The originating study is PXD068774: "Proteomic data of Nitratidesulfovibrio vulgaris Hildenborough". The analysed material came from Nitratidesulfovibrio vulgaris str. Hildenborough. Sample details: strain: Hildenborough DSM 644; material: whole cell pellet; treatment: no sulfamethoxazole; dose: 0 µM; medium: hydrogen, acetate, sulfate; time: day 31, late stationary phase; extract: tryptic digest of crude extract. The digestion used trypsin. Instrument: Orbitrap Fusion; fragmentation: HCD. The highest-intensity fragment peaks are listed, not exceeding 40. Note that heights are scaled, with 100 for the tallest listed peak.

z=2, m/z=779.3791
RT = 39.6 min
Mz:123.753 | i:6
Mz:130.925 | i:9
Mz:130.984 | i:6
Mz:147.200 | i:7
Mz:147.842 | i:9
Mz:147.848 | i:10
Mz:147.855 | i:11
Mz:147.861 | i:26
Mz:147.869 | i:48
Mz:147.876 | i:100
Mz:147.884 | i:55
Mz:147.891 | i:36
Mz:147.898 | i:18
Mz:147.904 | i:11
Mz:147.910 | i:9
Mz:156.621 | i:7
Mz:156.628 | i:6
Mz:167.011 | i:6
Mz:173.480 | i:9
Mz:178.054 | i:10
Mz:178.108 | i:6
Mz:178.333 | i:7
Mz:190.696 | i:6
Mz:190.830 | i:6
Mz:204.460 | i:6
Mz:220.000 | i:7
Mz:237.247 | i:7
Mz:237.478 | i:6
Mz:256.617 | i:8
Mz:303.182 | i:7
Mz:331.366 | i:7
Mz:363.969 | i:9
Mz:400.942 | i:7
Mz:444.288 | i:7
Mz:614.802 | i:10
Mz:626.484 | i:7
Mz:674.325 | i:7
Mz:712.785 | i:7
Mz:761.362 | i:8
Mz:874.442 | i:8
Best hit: LDTPAGELSGGEQQR, probability 0.90
Mods: none
Monoisotopic mass: 1556.7431 Da
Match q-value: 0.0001
Measured neutral mass: 1556.744 Da
Order taken from the database: L1-T3, P4-E7, G10-Q13, Q14-R15
Annotated peaks:
303.182: y2
614.802: y12²⁺
674.325: y6
761.362: y7
874.442: y8